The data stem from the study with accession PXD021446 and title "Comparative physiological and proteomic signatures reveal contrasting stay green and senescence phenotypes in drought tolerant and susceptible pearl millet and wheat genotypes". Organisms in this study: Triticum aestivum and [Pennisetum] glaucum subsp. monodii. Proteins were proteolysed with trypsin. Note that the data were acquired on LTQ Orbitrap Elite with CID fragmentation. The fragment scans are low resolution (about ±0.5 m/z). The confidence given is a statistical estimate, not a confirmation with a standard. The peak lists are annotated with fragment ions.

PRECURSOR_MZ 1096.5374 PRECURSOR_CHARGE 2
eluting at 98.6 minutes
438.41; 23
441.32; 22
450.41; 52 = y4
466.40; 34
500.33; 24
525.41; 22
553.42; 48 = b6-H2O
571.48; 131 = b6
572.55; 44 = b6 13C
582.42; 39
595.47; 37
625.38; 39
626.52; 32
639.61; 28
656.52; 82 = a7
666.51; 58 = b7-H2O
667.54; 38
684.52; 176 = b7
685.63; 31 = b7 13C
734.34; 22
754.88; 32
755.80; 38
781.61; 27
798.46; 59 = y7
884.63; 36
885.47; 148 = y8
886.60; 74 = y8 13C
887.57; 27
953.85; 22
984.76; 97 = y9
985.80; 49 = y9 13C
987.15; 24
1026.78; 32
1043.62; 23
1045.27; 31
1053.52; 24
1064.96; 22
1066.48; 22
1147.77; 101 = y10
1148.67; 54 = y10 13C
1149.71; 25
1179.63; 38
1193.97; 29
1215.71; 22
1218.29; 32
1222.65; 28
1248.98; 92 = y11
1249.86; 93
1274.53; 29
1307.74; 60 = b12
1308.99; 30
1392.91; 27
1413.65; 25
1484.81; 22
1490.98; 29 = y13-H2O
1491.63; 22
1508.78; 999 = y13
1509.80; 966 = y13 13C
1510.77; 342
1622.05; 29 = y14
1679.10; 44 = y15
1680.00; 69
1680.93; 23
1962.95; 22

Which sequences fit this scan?
AIEAEGIPYTYVSSNFFAGR (very strong)